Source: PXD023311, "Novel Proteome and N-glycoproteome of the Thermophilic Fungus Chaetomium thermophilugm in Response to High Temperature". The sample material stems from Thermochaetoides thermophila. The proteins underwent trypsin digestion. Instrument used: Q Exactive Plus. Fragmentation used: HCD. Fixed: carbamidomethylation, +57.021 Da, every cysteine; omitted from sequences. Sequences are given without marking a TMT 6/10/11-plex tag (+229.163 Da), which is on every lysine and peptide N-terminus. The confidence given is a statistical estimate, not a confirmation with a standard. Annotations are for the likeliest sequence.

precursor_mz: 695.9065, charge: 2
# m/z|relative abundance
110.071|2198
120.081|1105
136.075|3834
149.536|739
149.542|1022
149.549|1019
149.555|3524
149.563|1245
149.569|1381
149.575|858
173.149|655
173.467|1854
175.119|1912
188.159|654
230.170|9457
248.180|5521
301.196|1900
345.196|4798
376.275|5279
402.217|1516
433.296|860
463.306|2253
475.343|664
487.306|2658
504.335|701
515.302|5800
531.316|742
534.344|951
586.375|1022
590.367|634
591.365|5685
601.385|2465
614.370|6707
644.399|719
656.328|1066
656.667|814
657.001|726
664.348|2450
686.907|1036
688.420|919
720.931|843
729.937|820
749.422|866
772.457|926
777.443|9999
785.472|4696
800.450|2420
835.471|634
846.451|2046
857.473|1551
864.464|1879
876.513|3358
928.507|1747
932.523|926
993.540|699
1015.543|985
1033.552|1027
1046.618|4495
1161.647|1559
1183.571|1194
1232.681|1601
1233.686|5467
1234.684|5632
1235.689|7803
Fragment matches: tag ion at 230.170; b1 at 345.196; y1 at 376.275; b2 at 402.217; y2 at 463.306; a3 at 487.306; b3 at 515.302; y3 at 534.344; a4 at 586.375; y4 at 591.365; b4 at 614.370; p-H2O^2 at 686.907; a5 at 772.457; y5 at 777.443; b5 at 800.450; b6 at 857.473; y6 at 876.513; b7 at 928.507; b8 at 1015.543; y8 at 1046.618
Candidate peptides:
- DGLVWGASK | 0.99
Formula: C58[13C]8H105N13[15N]2O17 | Calculated monoisotopic mass: 1389.8022 Da | Share of listed intensity explained: 48% | Backbone bonds with an ion: 8 of 8 | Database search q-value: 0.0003 | Species: Chaetomium thermophilum | Measured neutral mass: 1389.798 Da